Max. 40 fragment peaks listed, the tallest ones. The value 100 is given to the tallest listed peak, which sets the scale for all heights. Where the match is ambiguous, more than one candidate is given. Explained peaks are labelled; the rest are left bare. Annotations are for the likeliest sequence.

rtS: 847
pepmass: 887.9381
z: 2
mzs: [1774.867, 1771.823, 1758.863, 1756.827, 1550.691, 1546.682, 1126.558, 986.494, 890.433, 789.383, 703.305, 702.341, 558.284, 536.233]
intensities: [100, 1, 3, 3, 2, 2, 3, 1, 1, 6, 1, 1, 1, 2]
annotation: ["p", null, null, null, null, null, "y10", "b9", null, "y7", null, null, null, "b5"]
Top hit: EYSGVITHVGDNLTNR
Certainty: 60%
Could also be: none
Observed mass: 1773.862 Da

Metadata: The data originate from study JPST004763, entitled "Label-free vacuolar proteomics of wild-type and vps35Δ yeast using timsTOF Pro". Species: Saccharomyces cerevisiae. Sample conditions: strain: BY4741; material: isolated vacuoles; genotype: vps35 deletion; time: stationary phase. The peptides come from proteins digested with trypsin. The instrument used was timsTOF Pro.